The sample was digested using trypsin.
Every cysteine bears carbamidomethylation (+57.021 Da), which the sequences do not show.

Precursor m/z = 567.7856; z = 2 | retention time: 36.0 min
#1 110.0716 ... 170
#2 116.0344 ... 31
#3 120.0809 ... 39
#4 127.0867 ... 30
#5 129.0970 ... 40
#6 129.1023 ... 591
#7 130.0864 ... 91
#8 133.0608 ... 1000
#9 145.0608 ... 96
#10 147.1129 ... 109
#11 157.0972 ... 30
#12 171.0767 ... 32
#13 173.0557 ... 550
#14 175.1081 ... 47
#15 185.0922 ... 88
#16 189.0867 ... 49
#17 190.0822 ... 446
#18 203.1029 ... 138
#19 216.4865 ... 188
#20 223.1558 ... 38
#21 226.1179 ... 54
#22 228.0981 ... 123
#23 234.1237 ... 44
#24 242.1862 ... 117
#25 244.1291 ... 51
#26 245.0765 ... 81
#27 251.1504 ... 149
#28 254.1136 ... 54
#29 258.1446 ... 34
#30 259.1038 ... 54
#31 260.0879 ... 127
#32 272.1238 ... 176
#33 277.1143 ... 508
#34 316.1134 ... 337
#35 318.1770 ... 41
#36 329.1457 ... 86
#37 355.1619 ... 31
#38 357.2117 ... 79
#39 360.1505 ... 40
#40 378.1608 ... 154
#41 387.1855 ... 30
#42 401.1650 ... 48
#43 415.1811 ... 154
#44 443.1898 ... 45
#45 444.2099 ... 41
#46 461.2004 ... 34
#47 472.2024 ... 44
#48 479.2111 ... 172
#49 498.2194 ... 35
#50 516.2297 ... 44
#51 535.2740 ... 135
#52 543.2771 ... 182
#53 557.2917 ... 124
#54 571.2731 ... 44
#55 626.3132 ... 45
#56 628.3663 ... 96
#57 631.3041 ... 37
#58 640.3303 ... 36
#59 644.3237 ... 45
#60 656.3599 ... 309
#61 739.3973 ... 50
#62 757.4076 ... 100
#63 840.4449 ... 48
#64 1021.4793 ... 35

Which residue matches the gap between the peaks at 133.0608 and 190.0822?
Observed 57.0214, residue mass 57.0215, matched to glycine (G).

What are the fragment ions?
133.0608 [y1] | 190.0822 [y2] | 277.1143 [y3] | 378.1608 [y4] | 479.2111 [y5] | 1021.4793 [y10] | 242.1862 [b2] | 357.2117 [b3] | 557.2917 [b5] | 656.3599 [b6] | 757.4076 [b7] | 116.0344 [y1-NH3] | 173.0557 [y2-NH3] | 259.1038 [y3-H2O] | 260.0879 [y3-NH3] | 360.1505 [y4-H2O] | 461.2004 [y5-H2O] | 631.3041 [y7-H2O] | 739.3973 [b7-H2O] | 840.4449 [b8-H2O] | 628.3663 [a6] | 145.0608 [int. SG] | 171.0767 [int. TS-H2O] | 175.1081 [int. TT-CO] | 185.0922 [int. TT-H2O] | 189.0867 [int. TS] | 203.1029 [int. TT] | 244.1291 [int. KD] | 245.0765 [int. DE] | 316.1134 [int. DEA] | 415.1811 [int. DEAV] | 444.2099 [int. KDEA]

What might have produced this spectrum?
IKDEAVTTSGN
Confidence: almost certain

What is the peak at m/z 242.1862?
m/z 242.1862 is assigned as b2, that is, the first 2 residues (IK), charge 1+.

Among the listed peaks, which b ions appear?
b2, b3, b5, b6 and b7.